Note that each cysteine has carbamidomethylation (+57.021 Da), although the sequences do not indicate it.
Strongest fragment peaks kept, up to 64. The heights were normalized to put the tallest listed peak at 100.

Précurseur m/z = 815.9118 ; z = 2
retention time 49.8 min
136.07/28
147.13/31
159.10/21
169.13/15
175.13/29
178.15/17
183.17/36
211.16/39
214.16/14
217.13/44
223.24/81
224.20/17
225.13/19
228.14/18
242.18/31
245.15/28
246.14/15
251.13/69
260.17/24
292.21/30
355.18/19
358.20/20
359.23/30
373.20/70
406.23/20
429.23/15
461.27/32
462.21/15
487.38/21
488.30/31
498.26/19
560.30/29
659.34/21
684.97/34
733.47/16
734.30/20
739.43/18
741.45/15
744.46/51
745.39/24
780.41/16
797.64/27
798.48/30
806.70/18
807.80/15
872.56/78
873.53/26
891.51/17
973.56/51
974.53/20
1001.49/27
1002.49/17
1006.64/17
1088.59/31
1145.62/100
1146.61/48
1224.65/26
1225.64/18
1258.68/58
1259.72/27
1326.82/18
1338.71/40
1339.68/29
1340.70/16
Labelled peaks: 175.13 y1, 359.23 y3, 488.30 y4, 872.56 y8, 973.56 y9, 487.38 y9^2, 1088.59 y10, 1145.62 y11, 1258.68 y12, 245.15 b2, 373.20 b3, 355.18 b3-H2O, 741.45 b7-H2O, 217.13 a2, 873.53 y8 iso1, 974.53 y9 iso1, 1146.61 y11 iso1, 1259.72 y12 iso1
Potential peptides: {"MLQLGDTPTADEALR": 0.99}
Modifications: none | Calculated mass: 1629.8032 Da | Intensity explained: 38% | Protein: Enoyl-CoA delta isomerase 1, mitochondrial (Tb08.30P3.50, Q57V74) | Protein's organism: Trypanosoma brucei | Measured neutral mass: 1629.809 Da

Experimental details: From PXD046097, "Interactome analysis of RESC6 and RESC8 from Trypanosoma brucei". Species: Trypanosoma brucei. Experimental condition: strain: procyclic form 29-13; material: mitochondrial extract; extract: streptavidin pulldown of biotinylated proteins; genotype: RESC6-TurboID, RESC14 RNAi. The digest was prepared with trypsin. Instrument and fragmentation method: Orbitrap Fusion Lumos, HCD. Fragment masses are of low resolution, good to about 0.5 m/z.